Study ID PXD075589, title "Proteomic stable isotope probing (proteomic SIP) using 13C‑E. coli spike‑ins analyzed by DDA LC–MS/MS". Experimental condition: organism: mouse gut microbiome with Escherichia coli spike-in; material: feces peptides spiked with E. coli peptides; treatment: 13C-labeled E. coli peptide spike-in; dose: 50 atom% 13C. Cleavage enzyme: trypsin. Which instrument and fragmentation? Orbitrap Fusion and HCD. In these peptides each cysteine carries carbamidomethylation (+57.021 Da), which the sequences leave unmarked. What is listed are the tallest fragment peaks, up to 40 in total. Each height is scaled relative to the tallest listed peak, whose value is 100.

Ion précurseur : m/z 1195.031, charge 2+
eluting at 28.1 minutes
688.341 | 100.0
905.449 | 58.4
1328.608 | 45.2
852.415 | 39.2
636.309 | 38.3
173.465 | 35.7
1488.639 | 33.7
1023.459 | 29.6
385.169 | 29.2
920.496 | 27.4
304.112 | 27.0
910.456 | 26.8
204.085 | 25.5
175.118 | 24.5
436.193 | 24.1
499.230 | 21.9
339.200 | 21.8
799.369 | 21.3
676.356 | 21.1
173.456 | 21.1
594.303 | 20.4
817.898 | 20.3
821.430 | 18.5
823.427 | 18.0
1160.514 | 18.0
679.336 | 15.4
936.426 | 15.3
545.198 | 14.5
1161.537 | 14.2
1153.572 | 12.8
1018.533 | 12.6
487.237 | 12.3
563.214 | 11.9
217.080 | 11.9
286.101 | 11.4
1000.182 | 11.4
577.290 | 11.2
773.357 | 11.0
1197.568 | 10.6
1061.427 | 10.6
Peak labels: 175.12 y1+, 217.08 b2+, 286.10 b3-H2O+, 304.11 b3+, 339.20 internal PLQ, 385.17 b4-H2O+, 436.19 y3+, 499.23 internal CPLQ, 545.20 b5-H2O+, 563.21 b5+, 636.31 y5+, 799.37 y6+, 936.43 y7+, 1023.46 y8+, 1061.43 b9+, 1160.51 y9+, 1328.61 y11+, 1488.64 y12+
Putative IDs:
* TDSVCPLQCPAHSHYSICTR, probability 0.99
Calculated monoisotopic mass: 2388.0409 Da; Intensity explained: 43%; Bonds covered: 12 of 19; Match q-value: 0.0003; Order taken from the database: T1-D2, V4-C5, P6-Q8, P10-A11, S16-I17, C18-T19